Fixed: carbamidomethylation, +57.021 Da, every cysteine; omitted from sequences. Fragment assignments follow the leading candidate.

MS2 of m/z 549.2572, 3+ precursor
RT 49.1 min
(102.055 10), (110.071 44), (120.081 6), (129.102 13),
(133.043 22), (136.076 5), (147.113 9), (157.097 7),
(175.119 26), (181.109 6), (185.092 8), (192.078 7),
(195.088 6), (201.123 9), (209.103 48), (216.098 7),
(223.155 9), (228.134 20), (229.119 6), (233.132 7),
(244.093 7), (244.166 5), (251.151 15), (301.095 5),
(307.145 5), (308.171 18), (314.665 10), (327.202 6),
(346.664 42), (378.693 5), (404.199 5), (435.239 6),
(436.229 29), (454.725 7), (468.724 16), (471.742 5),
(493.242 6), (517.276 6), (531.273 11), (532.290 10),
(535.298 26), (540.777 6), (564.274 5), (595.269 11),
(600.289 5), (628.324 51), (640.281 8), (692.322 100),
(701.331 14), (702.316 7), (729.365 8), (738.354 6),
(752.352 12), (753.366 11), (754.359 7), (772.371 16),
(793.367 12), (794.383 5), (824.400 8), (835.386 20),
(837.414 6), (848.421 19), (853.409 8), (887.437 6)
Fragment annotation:
110.071: imm H
133.043: imm C(cam)
175.119: y1+
181.109: a2+
209.103: b2+
228.134: int(VQ)
308.171: b3+
314.665: y5-CH4SO++
327.202: int(VQV)
346.664: y5++
435.239: y3+
436.229: b4+
468.724: b9-H2O++
531.273: y4-CH4SO+
535.298: b5+
595.269: y4+
628.324: y5-CH4SO+
692.322: y5+
752.352: b7+
793.367: y6+
835.386: b8-H2O+
887.437: y8-CH4SO+
Candidate: AHVQVCGTTPCM[Oxidation]LR
Confidence: 0.99
Other possibilities: -
Elemental formula: C66H112N22O21S3
Matched intensity: 62%
Backbone bonds with an ion: 10 of 13
Neutral mass: 1644.750 Da
Residues whose order the peaks leave open: A1-H2, C6-G7, M12-L13

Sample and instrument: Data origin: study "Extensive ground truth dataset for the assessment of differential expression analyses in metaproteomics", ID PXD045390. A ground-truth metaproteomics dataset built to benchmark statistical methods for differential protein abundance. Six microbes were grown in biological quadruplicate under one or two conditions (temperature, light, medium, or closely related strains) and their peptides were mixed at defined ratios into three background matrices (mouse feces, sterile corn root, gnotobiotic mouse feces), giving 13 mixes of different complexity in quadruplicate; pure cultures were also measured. Digestion enzyme: trypsin. The fragmentation method was HCD, and the measurements were made on Orbitrap Exploris 480.